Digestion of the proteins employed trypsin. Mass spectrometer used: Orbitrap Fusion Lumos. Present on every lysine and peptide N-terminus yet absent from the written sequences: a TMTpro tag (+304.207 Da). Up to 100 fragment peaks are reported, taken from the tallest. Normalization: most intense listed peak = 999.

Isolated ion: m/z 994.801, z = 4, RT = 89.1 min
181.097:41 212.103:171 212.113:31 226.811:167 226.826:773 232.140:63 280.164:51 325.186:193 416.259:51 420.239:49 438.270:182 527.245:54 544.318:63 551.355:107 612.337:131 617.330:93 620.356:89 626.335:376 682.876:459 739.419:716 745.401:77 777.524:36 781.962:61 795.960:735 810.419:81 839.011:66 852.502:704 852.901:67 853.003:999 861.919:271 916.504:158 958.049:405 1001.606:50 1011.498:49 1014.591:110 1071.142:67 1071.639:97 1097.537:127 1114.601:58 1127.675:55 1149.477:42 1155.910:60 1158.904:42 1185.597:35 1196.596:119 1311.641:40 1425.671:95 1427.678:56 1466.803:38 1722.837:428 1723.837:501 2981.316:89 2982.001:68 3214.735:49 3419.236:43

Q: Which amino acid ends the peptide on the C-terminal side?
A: Arginine, symbol R.

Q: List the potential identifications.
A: DISPQAPTHILIIPNILIPTVNDVSAEHEQALGR [secure, 99%]

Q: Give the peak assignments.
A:
212.10	internal PN
232.14	y(2)
325.19	internal IPN
416.26	y(4)
420.24	b(1)
438.27	internal IIPN
527.25	internal PTVND
544.32	y(5)
551.36	internal PNILI
617.33	b(9)-H2O^2
620.36	b(3)
626.34	b(9)^2
682.88	b(10)^2
739.42	b(11)^2
795.96	b(12)^2
810.42	y(7)
852.50	b(13)^2
853.00	b(13)^2 M+1
861.92	y(16)^2
916.50	b(6)
958.05	b(15)^2
1014.59	b(16)^2
1071.14	b(17)^2
1071.64	b(17)^2 M+1
1097.54	y(10)
1114.60	b(8)
1127.68	b(18)^2
1196.60	y(11)
1425.67	y(13)
1722.84	y(16)
1723.84	y(16) M+1